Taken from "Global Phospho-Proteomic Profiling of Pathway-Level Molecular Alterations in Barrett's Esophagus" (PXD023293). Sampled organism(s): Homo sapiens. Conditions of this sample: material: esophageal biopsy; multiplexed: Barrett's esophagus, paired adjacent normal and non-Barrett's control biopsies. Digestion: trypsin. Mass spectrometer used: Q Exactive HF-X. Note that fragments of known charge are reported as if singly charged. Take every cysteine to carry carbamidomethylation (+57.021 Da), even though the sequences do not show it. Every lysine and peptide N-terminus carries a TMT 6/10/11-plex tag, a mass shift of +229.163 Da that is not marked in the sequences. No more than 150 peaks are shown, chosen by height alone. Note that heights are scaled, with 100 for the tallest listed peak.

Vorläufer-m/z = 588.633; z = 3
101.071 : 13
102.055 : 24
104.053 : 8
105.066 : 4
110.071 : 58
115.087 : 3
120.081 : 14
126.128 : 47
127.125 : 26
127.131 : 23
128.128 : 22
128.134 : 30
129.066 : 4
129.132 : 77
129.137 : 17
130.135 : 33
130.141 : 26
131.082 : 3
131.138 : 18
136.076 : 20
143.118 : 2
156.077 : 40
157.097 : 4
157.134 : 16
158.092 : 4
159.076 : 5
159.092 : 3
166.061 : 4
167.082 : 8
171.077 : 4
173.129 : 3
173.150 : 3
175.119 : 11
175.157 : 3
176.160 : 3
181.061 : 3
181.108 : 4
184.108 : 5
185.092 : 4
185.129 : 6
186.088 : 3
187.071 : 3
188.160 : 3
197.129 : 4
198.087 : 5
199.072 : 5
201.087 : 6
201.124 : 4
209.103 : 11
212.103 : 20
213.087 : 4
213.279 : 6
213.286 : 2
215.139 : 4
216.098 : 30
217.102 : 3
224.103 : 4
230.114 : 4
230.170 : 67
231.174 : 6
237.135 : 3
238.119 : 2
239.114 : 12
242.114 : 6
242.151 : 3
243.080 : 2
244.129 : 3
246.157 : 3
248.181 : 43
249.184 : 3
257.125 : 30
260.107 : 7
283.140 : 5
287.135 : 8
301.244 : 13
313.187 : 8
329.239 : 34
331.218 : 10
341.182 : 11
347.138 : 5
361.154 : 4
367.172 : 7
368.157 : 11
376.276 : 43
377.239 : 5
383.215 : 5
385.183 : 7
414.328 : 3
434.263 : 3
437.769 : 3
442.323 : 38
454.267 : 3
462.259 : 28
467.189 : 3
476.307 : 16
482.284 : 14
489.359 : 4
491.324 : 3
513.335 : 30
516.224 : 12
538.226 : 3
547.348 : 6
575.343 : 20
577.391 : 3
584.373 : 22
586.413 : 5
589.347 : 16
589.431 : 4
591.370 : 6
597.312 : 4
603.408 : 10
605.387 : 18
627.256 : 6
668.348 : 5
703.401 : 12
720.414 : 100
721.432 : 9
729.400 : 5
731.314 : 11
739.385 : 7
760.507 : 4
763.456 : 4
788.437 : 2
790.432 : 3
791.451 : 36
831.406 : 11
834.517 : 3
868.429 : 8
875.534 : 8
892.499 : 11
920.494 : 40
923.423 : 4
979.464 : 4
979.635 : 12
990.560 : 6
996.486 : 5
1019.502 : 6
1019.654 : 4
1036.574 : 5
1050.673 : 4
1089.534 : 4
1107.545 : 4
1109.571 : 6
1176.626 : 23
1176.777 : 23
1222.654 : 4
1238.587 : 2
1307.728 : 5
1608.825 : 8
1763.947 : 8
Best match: VLYDAELSQMQTH
Posterior probability: 99%
Alternatives: none found
Modified residues: only the fixed ones; Bonds covered: 11 of 12; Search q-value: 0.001; Precursor neutral mass: 1762.877 Da; Termini: one end was not made by the enzyme; Order not fixed by the main ion series: S8-Q9
Assigned peaks: 156.08 y1, 257.13 y2, 385.18 y3, 516.22 y4, 731.31 y6, 329.24 b1, 442.32 b2, 605.39 b3, 720.41 b4, 791.45 b5, 920.49 b6, 1608.83 b12, 239.11 y2-H2O, 367.17 y3-H2O, 368.16 y3-NH3, 627.26 y5-NH3, 301.24 a1, 414.33 a2, 577.39 a3, 763.46 a5, 892.50 a6, 347.14 internal-SQM, 361.15 internal-MQT, 101.07 imm Q, 102.06 imm E, 104.05 imm M, 110.07 imm H, 136.08 imm Y, 230.17 cleaved tag, 126.13 reporter ion, 127.13 reporter ion, 127.13 reporter ion, 128.13 reporter ion, 128.13 reporter ion, 129.13 reporter ion, 129.14 reporter ion, 130.14 reporter ion, 130.14 reporter ion, 131.14 reporter ion, 231.17 cleaved tag+i